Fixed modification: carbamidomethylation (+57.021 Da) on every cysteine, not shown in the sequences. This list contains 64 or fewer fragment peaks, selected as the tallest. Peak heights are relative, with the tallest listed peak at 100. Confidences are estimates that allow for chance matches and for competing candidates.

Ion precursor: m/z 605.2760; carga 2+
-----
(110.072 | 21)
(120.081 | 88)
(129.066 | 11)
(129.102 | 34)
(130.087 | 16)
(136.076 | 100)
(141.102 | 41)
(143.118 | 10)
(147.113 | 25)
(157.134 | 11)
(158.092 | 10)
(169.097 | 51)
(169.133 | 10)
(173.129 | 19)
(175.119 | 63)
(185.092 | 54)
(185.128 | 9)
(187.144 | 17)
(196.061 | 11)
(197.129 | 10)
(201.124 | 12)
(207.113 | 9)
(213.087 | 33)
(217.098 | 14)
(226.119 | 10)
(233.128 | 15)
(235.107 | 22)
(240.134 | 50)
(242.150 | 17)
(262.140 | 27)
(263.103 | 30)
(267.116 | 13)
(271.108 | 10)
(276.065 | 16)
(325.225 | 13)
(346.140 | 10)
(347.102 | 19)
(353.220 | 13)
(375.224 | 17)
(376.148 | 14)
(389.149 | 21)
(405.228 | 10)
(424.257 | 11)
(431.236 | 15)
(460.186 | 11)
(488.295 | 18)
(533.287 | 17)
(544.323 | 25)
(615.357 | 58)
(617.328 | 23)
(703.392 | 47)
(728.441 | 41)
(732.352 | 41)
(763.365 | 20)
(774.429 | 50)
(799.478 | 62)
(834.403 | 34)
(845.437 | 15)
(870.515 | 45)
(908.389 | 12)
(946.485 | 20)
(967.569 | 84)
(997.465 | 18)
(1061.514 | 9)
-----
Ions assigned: 147.113 = y1 | 262.140 = y2 | 375.224 = y3 | 763.365 = y6 | 834.403 = y7 | 997.465 = y8 | 213.087 = b2 | 376.148 = b3 | 129.102 = y1-H2O | 130.087 = y1-NH3 | 185.092 = a2 | 347.102 = int ACD | 389.149 = int CDL | 460.186 = int ACDL | 136.076 = immonium Y
Peptide matches: {"DPYACDLLDK": 0.99}
Chemical formula: C52H80N12O19S
Calculated mass: 1208.5383 Da
Share of listed intensity explained: 26%
Order not shown by the fragments: D1-P2, C5-L7

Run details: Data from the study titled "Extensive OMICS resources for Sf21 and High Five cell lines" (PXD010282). The study covers Spodoptera frugiperda and Trichoplusia ni. The sample: strain: Sf21; material: cells; extract: tryptic peptides, high pH reversed-phase prefractionated; method: MaxQuant Andromeda peak list, HCD FTMS. The enzyme used for digestion was trypsin. Charge deconvolution was applied to those fragments whose charge was readable.